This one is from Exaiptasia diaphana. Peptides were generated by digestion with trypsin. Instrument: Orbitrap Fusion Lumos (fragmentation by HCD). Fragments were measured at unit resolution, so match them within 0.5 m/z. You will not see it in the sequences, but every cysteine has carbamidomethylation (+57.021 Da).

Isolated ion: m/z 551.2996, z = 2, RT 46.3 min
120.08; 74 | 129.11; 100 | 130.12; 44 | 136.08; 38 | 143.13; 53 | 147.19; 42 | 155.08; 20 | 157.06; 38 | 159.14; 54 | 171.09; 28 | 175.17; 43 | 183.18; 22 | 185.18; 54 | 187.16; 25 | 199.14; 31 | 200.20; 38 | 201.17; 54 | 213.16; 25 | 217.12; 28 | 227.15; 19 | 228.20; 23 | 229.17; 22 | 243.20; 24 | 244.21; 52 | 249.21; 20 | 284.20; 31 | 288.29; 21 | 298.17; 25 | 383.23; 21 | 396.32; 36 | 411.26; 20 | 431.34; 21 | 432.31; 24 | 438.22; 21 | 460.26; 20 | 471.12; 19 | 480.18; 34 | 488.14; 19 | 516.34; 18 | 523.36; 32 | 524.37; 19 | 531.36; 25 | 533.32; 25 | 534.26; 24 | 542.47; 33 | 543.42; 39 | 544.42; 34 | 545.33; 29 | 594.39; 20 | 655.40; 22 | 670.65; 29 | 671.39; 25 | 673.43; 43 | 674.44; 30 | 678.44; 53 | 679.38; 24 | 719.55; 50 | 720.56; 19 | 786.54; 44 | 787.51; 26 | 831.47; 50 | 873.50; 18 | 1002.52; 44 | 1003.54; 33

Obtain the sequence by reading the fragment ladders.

The neutral mass is 1100.585 Da for the 2+ precursor at m/z 551.2996.

From a start of water plus a proton (19.018), the y ions read from the C-terminal end:
y1 147.19: +128.17 = K/Q
y2 284.20: +137.01 = H
y3 431.34: +147.14 = F
y4 544.42: +113.08 = L/I
y5 673.43: +129.01 = E
y6 786.54: +113.11 = L/I
Beyond the last y ion, up to the whole peptide (MH+): 315.05 = a gap that could be E + W

b ions read from the N-terminal end; the starting point is a proton (1.007):
b2 217.12: +216.11 = a gap that could be D + T, or E + S
b? 671.39: +454.27 = a stretch of undetermined residues
Delta (MH+ - H2O - last b): 412.19 = a stretch of undetermined residues

The complement of y 786.54 lies 98.94 from b 217.12: V

Putting the steps together: <216.11>VLELFH(K/Q). This is not a full sequence. Leu and Ile weigh the same, so both are written L.

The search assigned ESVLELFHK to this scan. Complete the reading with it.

216.11: ES, 216.075 by calculation
Total: 1100.587 Da calculated, 1100.585 Da from the precursor.

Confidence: confident
Ions assigned:
mz,ion
147.19,y1
284.20,y2
431.34,y3
544.42,y4
673.43,y5
786.54,y6
217.12,b2
671.39,b6
129.11,y1-H2O
655.40,y5-H2O
199.14,b2-H2O
298.17,b3-H2O
411.26,b4-H2O
288.29,a3
542.47,parent-H2O^2
120.08,imm F
787.51,y6 iso1